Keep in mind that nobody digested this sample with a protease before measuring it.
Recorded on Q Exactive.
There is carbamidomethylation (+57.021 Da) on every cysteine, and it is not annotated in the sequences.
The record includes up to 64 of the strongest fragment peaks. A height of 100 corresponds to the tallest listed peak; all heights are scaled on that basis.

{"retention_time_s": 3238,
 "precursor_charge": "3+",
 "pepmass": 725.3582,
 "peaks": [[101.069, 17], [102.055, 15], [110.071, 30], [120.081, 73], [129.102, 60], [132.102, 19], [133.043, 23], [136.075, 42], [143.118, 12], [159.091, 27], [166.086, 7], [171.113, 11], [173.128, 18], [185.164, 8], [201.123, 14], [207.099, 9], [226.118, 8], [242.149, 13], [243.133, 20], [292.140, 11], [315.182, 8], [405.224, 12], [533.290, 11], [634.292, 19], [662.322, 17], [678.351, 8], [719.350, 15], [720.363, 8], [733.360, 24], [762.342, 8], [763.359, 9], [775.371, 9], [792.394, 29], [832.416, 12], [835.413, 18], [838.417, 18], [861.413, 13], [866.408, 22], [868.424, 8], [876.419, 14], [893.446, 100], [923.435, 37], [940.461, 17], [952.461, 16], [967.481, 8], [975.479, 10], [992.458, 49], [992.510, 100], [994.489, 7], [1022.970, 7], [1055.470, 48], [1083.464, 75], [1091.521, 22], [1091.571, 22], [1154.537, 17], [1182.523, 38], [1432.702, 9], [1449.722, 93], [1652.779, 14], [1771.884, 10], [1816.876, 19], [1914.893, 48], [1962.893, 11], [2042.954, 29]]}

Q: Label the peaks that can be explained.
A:
Imm-Q	101.07
Imm-E	102.06
Imm-H	110.07
Imm-F	120.08
y1	132.10
Imm-C(cam)	133.04
int VT-CO	173.13
int VT	201.12
y2-H2O	242.15
y2-NH3	243.13
b3	292.14
b4	405.22
b5	533.29
b6	662.32
y5	678.35
b7	719.35
y6-NH3	775.37
y6	792.39
a8	838.42
b8	866.41
y7-NH3	876.42
y7	893.45
b9	923.44
y8-NH3	975.48
y8	992.51
a10	1055.47
b10	1083.46
y9	1091.57
a11	1154.54
b11	1182.52
b15	1652.78
b17	1914.89
b18	2042.95

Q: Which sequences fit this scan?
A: PGHLQEGFGCVVTNRFDQL
How sure: very likely

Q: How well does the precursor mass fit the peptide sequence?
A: Theoretical m/z 725.3531; mass error +7.0 ppm.